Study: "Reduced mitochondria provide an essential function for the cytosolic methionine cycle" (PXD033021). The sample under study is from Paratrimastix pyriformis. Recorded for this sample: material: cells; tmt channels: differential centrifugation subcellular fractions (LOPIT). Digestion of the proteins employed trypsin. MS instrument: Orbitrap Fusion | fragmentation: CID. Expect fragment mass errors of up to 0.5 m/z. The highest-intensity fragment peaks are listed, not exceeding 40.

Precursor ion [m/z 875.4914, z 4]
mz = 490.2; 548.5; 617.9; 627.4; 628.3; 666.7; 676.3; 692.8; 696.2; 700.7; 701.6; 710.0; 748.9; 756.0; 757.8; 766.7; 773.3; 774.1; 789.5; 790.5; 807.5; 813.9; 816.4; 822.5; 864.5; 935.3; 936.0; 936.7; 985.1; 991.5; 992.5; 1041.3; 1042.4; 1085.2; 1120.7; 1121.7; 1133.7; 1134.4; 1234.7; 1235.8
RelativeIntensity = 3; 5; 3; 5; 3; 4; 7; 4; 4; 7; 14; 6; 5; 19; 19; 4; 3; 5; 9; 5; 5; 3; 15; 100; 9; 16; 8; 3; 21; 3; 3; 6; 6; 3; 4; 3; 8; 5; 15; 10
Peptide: (tmt)-AIFDISDENPSLVLLPHQEVALLQHNK(tmt)
Confidence in the match: high
Molecular formula: C153[13C]8H258N38[15N]2O46; Precursor mass error: +2.2 ppm; Share of listed intensity explained: 34%; Bonds covered: 9 of 26; Protein: Vacuolar sorting protein 39/Transforming growth factor beta receptor-associated domain-containing protein (PAPYR_924, A0ABQ8UZT7); Residues: 398-424; Protein's organism: Paratrimastix pyriformis; Observed mass: 3497.936 Da
Marked peaks: y2 = 490.2, y3 = 627.4, b4 = 676.3, y18+++ = 756.0, b5 = 789.5, b5 13C = 790.5, b13++ = 816.4, y14++ = 935.3, y23-H2O+++ = 936.0, b7 = 991.5, y16++ = 1041.3, b8 = 1120.7, b8 13C = 1121.7, b9 = 1234.7, b9 13C = 1235.8